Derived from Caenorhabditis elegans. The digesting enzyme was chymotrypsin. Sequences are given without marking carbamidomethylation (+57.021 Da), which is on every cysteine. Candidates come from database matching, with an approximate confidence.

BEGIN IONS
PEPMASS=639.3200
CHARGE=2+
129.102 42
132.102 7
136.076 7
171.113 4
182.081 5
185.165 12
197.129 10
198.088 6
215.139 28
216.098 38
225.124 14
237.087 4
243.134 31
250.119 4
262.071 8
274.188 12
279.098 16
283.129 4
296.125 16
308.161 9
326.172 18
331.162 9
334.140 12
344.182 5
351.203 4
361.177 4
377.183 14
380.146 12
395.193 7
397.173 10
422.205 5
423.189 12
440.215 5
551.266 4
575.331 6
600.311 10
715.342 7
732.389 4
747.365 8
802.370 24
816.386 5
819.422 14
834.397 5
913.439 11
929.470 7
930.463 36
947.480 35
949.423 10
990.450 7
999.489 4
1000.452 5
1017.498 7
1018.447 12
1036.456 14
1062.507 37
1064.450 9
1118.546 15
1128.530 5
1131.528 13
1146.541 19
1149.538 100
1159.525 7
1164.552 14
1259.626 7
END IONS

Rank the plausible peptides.
KSDQSRLDSEL
Match confidence: 99%
Runners-up: -

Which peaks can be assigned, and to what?
- y1, 132.102
- int(QS-H2O), 198.088
- int(QS), 216.098
- y2-H2O, 243.134
- b3, 331.162
- y6, 732.389
- y7, 819.422
- b8-NH3, 913.439
- y8-H2O, 929.470
- b8, 930.463
- y8, 947.480
- b9-H2O, 999.489
- b9, 1017.498
- y9, 1062.507
- a10, 1118.546
- b10-H2O, 1128.530
- y10-H2O, 1131.528
- b10, 1146.541
- y10, 1149.538

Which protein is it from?
Keratin, type II cytoskeletal 1 (KRT1, P04264, Homo sapiens), residues 246 to 256.